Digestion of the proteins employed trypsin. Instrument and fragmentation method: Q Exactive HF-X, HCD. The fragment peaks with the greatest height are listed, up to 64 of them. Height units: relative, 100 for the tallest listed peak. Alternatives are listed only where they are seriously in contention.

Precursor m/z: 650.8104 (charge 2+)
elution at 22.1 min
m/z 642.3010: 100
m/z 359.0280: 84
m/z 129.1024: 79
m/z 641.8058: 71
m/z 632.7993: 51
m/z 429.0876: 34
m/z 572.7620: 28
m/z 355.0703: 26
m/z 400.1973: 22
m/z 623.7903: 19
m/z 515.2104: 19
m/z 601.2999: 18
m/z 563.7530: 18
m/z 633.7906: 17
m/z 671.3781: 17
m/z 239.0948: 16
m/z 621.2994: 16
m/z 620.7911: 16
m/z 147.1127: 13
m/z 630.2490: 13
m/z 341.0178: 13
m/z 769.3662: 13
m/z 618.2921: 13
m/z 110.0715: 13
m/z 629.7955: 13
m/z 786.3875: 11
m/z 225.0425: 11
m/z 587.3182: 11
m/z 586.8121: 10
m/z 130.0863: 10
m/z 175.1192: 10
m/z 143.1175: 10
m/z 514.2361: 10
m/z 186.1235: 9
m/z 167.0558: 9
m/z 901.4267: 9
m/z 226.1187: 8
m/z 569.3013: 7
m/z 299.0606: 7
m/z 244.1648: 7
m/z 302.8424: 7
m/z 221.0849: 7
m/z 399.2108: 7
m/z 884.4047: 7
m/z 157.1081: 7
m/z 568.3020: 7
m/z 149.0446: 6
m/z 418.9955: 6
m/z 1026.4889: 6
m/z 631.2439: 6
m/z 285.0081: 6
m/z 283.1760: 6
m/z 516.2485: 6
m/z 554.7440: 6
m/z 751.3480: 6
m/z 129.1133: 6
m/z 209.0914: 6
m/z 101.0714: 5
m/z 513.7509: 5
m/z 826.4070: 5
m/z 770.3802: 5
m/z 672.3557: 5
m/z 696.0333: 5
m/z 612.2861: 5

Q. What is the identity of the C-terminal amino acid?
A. Arginine (R).

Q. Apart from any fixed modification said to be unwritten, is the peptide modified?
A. No reportable modification.

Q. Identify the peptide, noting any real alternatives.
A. RGADDDRGPWR
Confidence: very strong

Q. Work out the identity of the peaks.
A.
| m/z | ion |
|---|---|
| 175.1192 | y1+ |
| 671.3781 | y5+ |
| 786.3875 | y6+ |
| 901.4267 | y7+ |
| 572.7620 | y10++ |
| 400.1973 | b4+ |
| 630.2490 | b6+ |
| 563.7530 | b10++ |
| 157.1081 | y1-H2O+ |
| 769.3662 | y6-NH3+ |
| 884.4047 | y7-NH3+ |
| 554.7440 | b10-H2O++ |
| 129.1133 | a1+ |
| 641.8058 | precursor-H2O++ |
| 642.3010 | precursor-NH3++ |

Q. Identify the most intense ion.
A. It is precursor-NH3++ at m/z 642.3010: the whole peptide after loss of ammonia.

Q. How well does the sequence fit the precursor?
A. A theoretical m/z of 650.8107 puts the error at -0.5 ppm.

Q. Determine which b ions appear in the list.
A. b4, b6 and b10.

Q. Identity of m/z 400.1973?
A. mz=400.1973; ion=b4+; description=the first 4 residues (RGAD), charge 1+